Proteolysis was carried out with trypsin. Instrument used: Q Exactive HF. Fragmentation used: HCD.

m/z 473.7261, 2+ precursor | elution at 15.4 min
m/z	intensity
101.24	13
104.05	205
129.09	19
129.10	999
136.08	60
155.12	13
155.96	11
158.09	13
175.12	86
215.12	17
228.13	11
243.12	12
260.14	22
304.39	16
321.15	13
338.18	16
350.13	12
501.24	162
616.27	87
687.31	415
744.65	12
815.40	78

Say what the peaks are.
175.12: y1, 338.18: y2, 501.24: y3, 616.27: y4, 687.31: y5, 815.40: y6, 260.14: b2, 158.09: y1-NH3, 321.15: y2-NH3, 243.12: b2-NH3, 350.13: internal ADY, 104.05: imm(M), 136.08: imm(Y)

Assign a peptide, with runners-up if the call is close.
MKADYYR
Assignment confidence: very high, 99%

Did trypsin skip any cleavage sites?
1: after K2.

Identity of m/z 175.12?
m/z 175.12 is y1: the last residue (R), charge 1+.

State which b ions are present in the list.
b2.